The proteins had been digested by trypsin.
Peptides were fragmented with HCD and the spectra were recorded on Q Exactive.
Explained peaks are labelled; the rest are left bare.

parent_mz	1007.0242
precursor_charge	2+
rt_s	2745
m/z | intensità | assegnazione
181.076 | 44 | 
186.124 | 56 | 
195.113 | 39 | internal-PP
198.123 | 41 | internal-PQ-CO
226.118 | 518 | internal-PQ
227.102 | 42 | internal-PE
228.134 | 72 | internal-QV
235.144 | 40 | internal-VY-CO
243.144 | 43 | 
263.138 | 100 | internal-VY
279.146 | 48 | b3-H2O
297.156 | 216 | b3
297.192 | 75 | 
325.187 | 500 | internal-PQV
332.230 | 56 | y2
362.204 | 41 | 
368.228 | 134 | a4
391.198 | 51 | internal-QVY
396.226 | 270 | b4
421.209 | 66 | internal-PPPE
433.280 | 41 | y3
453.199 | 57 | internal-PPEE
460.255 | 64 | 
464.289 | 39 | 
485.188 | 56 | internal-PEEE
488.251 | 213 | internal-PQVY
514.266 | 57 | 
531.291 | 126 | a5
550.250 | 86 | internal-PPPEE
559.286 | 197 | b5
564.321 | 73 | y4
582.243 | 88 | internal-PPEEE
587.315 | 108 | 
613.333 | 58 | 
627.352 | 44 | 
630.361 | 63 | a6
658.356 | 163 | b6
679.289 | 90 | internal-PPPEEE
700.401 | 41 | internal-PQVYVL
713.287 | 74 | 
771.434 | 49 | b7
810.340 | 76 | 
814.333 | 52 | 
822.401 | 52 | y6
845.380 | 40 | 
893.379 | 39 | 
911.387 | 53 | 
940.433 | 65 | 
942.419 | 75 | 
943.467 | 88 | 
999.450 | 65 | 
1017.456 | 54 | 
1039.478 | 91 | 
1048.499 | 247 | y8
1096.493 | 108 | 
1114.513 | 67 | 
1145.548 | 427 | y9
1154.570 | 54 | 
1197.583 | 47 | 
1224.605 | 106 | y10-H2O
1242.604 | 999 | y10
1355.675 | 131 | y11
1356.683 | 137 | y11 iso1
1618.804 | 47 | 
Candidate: APQVYVLPPPEEEMTK(+57.02)K - 60%; alternatively APQVYVLPPPEEEMTKK(+57.02) - 10%; alternatively another sequence or form - 30%
Positional isomers that this scan does not fully resolve.
Observed mass: 2012.034 Da